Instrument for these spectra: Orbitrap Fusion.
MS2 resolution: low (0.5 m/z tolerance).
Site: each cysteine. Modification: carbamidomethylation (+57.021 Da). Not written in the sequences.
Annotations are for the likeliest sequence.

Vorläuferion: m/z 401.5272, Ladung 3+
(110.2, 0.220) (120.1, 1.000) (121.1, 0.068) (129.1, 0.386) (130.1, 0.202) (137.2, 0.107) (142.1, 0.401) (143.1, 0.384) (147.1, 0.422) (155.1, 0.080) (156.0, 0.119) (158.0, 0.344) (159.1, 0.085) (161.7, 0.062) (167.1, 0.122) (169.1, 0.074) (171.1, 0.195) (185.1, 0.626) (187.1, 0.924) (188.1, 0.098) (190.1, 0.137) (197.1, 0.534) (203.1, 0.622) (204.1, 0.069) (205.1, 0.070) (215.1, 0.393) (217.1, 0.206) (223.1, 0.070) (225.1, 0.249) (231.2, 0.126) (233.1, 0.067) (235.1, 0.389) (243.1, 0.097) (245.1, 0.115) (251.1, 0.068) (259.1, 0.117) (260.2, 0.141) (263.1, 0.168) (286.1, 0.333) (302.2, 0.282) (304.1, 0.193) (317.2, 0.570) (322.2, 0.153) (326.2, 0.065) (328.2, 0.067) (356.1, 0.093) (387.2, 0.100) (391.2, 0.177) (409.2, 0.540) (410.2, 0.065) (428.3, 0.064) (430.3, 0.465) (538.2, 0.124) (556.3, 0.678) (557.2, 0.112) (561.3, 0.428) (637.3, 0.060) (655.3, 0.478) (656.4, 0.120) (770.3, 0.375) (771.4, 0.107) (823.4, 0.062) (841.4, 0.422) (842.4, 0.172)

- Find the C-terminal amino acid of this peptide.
  R, that is, arginine.

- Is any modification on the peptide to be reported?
  Yes, the following: a heavy SILAC label on R10.

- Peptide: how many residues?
  Its length is 10 residues.

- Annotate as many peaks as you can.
  y1 185.1; y2 322.2; y2++ 161.7; y3 409.2; y3++ 205.1; y4 556.3; y5 655.3; y5++ 328.2; y6 770.3; y7 841.4; b2 263.1; y1-H2O 167.1; y2-H2O 304.1; y3-H2O 391.2; y4-H2O 538.2; y5-H2O 637.3; y7-H2O 823.4; b2-H2O 245.1; a2 235.1; F immonium 120.1; y3 iso1 410.2; y4 iso1 557.2; y5 iso1 656.4; y6 iso1 771.4; y7 iso1 842.4

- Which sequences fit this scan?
  MMVADVFSHR(+10)
Probability correct: 99%
Runners-up: nothing close

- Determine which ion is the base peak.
  Identity of m/z 120.1: F immonium - the immonium ion of phenylalanine.

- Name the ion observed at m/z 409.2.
  For m/z 409.2, the assignment is y3: the last 3 residues (SHR), charge 1+.